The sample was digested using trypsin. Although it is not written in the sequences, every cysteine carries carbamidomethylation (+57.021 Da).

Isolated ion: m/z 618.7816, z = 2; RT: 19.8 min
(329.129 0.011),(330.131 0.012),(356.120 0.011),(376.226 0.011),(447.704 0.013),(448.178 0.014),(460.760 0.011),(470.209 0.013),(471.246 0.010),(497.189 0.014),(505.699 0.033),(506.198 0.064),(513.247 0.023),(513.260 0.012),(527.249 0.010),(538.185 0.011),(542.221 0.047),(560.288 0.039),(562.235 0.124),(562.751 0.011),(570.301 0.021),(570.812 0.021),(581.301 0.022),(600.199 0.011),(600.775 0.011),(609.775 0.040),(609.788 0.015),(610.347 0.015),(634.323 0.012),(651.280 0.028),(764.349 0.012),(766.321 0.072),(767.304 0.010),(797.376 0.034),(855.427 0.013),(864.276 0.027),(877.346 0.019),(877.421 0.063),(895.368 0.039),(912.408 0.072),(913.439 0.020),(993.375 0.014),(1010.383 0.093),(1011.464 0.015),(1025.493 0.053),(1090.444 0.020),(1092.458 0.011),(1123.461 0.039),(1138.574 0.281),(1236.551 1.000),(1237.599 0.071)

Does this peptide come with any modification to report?
Yes, modified as follows: phosphorylation on S7.

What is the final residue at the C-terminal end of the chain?
Lysine (K)

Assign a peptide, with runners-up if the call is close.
{"ILDESHS[+79.9663]IDK": 0.98}

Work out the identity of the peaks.
  542.221 y4
  766.321 y6
  895.368 y7
  448.178 y7²⁺
  1010.383 y8
  505.699 y8²⁺
  1123.461 y9
  562.235 y9²⁺
  471.246 b4
  1090.444 b9
  581.301 y5-H3PO4
  797.376 y7-H3PO4
  877.346 y7-H2O
  912.408 y8-H3PO4
  993.375 y8-NH3
  497.189 y8-NH3²⁺
  1025.493 y9-H3PO4
  513.247 y9-H3PO4²⁺
  764.349 b7-H3PO4
  609.775 prec-H2O²⁺
  1236.551 prec

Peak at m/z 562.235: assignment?
Peak at m/z 562.235, assigned y9²⁺: the last 9 residues (LDESHSIDK), charge 2+.